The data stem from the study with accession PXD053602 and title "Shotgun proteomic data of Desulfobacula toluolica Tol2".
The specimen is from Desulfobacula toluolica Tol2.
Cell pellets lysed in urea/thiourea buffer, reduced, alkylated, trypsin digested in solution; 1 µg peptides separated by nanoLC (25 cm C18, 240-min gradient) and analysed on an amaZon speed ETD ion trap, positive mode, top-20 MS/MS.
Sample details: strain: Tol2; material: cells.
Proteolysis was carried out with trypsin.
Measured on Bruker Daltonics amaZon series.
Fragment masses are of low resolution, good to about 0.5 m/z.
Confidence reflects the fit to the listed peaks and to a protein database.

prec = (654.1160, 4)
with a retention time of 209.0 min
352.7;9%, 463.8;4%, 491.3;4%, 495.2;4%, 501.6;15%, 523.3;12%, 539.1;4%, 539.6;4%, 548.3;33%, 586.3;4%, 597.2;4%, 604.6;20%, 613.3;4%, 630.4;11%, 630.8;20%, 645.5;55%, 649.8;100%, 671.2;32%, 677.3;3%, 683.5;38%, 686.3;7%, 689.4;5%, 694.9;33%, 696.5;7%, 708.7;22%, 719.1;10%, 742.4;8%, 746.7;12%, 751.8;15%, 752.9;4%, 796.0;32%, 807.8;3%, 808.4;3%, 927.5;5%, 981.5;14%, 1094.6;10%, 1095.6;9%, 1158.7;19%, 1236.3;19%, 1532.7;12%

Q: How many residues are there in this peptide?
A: A total of 22 residues.

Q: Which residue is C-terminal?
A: The residue is arginine (R).

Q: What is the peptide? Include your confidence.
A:
1. EVFDLRPAAIIETLDLLRPIYR | secure, 99%

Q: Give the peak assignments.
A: 352.7: y5^2, 463.8: y11^3, 491.3: b4, 501.6: y12^3, 523.3: y8^2, 539.1: y13^3, 548.3: y4, 586.3: b5-H2O, 630.8: y10^2, 649.8: prec-H2O^4, 671.2: y17^3, 689.4: b18^3, 694.9: y11^2, 708.7: y18^3, 751.8: y12^2, 796.0: y20^3, 927.5: y16^2, 981.5: b9-H2O, 1094.6: b10-H2O, 1158.7: y9

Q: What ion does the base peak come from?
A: m/z 649.8 corresponds to prec-H2O^4, i.e. the whole peptide after loss of water.

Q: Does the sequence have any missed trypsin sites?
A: None present.

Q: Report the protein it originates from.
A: S-adenosylmethionine synthase (metK, K0NKX2), residues 338 to 359.